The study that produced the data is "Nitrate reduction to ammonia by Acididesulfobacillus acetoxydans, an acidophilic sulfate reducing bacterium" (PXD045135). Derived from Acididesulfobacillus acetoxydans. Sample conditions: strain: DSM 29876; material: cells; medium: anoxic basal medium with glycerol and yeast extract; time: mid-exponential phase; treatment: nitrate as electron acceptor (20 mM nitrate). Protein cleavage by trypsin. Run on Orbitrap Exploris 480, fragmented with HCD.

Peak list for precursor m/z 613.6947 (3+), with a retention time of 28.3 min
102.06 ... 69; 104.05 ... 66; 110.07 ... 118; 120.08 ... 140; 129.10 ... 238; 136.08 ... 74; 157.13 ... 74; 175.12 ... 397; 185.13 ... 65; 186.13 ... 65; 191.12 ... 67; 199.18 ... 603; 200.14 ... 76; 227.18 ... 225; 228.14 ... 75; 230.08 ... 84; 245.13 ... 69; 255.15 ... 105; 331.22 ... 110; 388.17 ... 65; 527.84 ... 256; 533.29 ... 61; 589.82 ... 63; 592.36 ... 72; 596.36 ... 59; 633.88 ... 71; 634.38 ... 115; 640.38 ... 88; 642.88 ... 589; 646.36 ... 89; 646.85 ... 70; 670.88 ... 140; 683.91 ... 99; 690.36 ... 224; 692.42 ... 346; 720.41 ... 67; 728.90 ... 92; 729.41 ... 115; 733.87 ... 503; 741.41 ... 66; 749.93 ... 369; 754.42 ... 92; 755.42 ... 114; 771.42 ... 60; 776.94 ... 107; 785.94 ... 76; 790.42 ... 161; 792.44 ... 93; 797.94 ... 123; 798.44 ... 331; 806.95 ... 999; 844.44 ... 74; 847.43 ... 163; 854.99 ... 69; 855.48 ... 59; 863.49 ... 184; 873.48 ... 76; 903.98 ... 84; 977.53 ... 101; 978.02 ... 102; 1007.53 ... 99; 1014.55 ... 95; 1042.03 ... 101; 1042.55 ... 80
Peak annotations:
- y13^2, 806.95
- a2, 199.18
- y10^2, 642.88
- y1, 175.12
- y12^2, 749.93
- y11^2, 692.42
- y13-NH3^2, 798.44
- y8^2, 527.84
- b2, 227.18
- y14^2, 863.49
- imm F, 120.08
- y13-H2O^2, 797.94
- y2, 331.22
- y11-NH3^2, 683.91
- internal-ND, 230.08
- internal-LN-CO, 200.14
- internal-LN, 228.14
- y9^2, 592.36
- y10-H2O^2, 633.88
- imm E, 102.06
- y14-NH3^2, 854.99
ID: LLNDVTEPLLRPFRR - 99%
PTMs: none | Elemental formula: C83H139N25O22 | Calculated monoisotopic mass: 1838.0527 Da | Precursor error: +5.2 ppm | Intensity explained: 54% | Cleavages seen: 9 of 14 | Protein match: YGGT family (DEACI_0172, A0A8S0X111) | Taxon: Acididesulfobacillus acetoxydans | Precursor neutral mass: 1838.062 Da